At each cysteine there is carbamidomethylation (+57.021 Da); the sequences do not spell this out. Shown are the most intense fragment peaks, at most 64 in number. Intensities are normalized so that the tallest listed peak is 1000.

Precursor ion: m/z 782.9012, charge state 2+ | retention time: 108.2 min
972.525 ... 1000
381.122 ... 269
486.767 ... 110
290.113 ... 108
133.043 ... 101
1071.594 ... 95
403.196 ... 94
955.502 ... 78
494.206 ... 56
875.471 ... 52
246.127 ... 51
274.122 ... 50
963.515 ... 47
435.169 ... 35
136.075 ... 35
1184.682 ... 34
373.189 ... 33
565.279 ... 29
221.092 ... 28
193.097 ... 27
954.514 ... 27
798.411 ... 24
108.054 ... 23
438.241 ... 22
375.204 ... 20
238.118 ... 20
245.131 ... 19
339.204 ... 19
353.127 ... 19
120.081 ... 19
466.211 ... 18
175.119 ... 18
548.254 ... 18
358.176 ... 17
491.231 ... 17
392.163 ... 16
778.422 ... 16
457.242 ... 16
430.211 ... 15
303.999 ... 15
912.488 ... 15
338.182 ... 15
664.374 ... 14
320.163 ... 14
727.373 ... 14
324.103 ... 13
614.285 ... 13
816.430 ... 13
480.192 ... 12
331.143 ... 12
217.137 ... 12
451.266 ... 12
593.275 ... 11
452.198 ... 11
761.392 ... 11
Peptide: GYCLVPPNSFALAR (99%)
Formula: C71H109N19O19S | Calculated mass: 1563.7868 Da | Precursor mass error: +0.7 ppm | Explained intensity: 77% | Cleavages seen: 8 of 13 | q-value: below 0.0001 | Taxon: Helicobacter cinaedi | Order taken from the database: G1-Y2, S9-A13
Identified fragments:
972.525 ... 1000 = y9
381.122 ... 269 = b3
486.767 ... 110 = y9(2+)
290.113 ... 108 = ?
133.043 ... 101 = imm(C(cam))
1071.594 ... 95 = y10
403.196 ... 94 = ?
955.502 ... 78 = y9-NH3
494.206 ... 56 = b4
875.471 ... 52 = y8
246.127 ... 51 = int CL-CO
274.122 ... 50 = int CL
963.515 ... 47 = ?
435.169 ... 35 = ?
136.075 ... 35 = imm(Y)
1184.682 ... 34 = y11
373.189 ... 33 = int CLV
565.279 ... 29 = a5
221.092 ... 28 = b2
193.097 ... 27 = a2
954.514 ... 27 = y9-H2O
798.411 ... 24 = ?
108.054 ... 23 = ?
438.241 ... 22 = y8(2+)
375.204 ... 20 = ?
238.118 ... 20 = ?
245.131 ... 19 = ?
339.204 ... 19 = ?
353.127 ... 19 = a3
120.081 ... 19 = imm(F)
466.211 ... 18 = a4
175.119 ... 18 = y1
548.254 ... 18 = ?
358.176 ... 17 = ?
491.231 ... 17 = ?
392.163 ... 16 = ?
778.422 ... 16 = y7
457.242 ... 16 = ?
430.211 ... 15 = ?
303.999 ... 15 = ?
912.488 ... 15 = ?
338.182 ... 15 = ?
664.374 ... 14 = y6
320.163 ... 14 = ?
727.373 ... 14 = ?
324.103 ... 13 = int YC
614.285 ... 13 = ?
816.430 ... 13 = ?
480.192 ... 12 = ?
331.143 ... 12 = ?
217.137 ... 12 = ?
451.266 ... 12 = ?
593.275 ... 11 = b5
452.198 ... 11 = ?
761.392 ... 11 = y7-NH3

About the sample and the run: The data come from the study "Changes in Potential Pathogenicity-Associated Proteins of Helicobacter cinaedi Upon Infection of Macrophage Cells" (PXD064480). Origin (species): Helicobacter cinaedi CCUG 18818 = ATCC BAA-847. Experimental condition: strain: ATCC BAA-847. Proteolysis: trypsin. Which instrument? Q Exactive HF.